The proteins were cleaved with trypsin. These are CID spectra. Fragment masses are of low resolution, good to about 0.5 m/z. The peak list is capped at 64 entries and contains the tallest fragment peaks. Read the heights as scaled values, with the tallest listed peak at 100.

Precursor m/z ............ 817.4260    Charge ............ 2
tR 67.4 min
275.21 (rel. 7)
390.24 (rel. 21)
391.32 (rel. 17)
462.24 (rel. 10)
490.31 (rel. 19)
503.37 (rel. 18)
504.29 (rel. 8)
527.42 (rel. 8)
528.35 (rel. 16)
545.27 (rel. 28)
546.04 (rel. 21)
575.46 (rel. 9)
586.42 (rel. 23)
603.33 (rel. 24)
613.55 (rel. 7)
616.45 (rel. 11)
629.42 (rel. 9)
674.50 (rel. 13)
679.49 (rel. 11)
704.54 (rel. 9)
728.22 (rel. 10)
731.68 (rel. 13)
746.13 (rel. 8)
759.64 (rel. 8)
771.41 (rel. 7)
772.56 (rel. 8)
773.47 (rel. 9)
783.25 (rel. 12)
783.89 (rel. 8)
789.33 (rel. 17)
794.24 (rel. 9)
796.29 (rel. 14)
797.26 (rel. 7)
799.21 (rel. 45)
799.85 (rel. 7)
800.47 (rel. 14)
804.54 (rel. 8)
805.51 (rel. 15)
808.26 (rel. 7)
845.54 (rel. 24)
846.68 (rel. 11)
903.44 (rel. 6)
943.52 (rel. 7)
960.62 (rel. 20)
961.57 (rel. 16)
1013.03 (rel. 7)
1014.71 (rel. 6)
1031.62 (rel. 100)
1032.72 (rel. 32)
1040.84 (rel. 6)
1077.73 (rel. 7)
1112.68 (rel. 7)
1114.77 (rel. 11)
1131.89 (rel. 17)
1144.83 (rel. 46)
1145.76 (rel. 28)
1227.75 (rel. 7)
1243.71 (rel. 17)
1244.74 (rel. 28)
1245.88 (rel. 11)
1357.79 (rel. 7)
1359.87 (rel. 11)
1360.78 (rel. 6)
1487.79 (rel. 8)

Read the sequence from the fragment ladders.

The 2+ precursor ion, m/z 817.4260, has neutral mass 1632.837 Da.

Reading from the C-terminal end, the y series starts at water plus a proton (19.018):
y2 275.21: +256.19 = tentatively K/Q + K/Q
y3 390.24: +115.03 = D
y4 503.37: +113.13 = L/I
y5 616.45: +113.08 = L/I
y7 845.54: +229.09 = a gap (could be D + N, or K/Q + T, in either order)
y8 960.62: +115.08 = D
y9 1031.62: +71.00 = A
y10 1144.83: +113.21 = L/I
y11 1243.71: +98.88 = V
y12 1357.79: +114.08 = N
The whole peptide (MH+) lies 276.05 above the last y ion, matching a gap (could be E + F, or E + M(+15.99), or L/I + Y, in either order)

b ladder, starting at 1.007 for a proton, read from the N-terminus:
b? 391.32: +390.31 = an open gap
b? 490.31: +98.99 = V
b? 603.33: +113.02 = L/I
b? 674.50: +71.17 = A
b? 903.44: +228.94 = a gap (could be D + N, or K/Q + T, in either order)
b? 1244.74: +341.30 = an open gap
b? 1359.87: +115.13 = D
b? 1487.79: +127.92 = K/Q
Interval from the last b ion to the full peptide (MH+ less H2O): 128.04 = K/Q

Across the two ladders, b 903.44 to the complement of y 845.54: 114.13 = N
Across the two ladders, b 903.44 to the complement of y 616.45: 114.96 = D

Putting the steps together: (276.05 Da)NVLADNDLLD(K/Q)(K/Q). This is not a full sequence. Each L may be isoleucine.

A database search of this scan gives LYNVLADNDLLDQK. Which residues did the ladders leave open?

276.05 Da is LY, whose residues add up to 276.147.
The peptide's calculated mass is 1632.836 Da.

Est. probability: 99%
Matched peaks: y9+ = 1031.62 | y10+ = 1144.83 | y9+ isotope = 1032.72 | y10+ isotope = 1145.76 | b11+ = 1244.74 | y7+ = 845.54 | b5+ = 603.33 | b5-NH3+ = 586.42 | y3+ = 390.24 | y8+ = 960.62 | b4+ = 490.31 | y4+ = 503.37 | y11+ = 1243.71 | b3+ = 391.32 | y8+ isotope = 961.57 | b6+ = 674.50 | b11+ isotope = 1245.88 | b12+ = 1359.87 | y12++ = 679.49 | y5+ = 616.45 | y7+ isotope = 846.68 | a5+ = 575.46 | b13+ = 1487.79 | y4+ isotope = 504.29 | b7-NH3+ = 772.56 | b11-NH3+ = 1227.75 | y8-NH3+ = 943.52 | y12+ = 1357.79 | y11-H2O++ = 613.55 | y2+ = 275.21 | b7-H2O+ = 771.41 | b8+ = 903.44 | b12+ isotope = 1360.78 | y9-NH3+ = 1014.71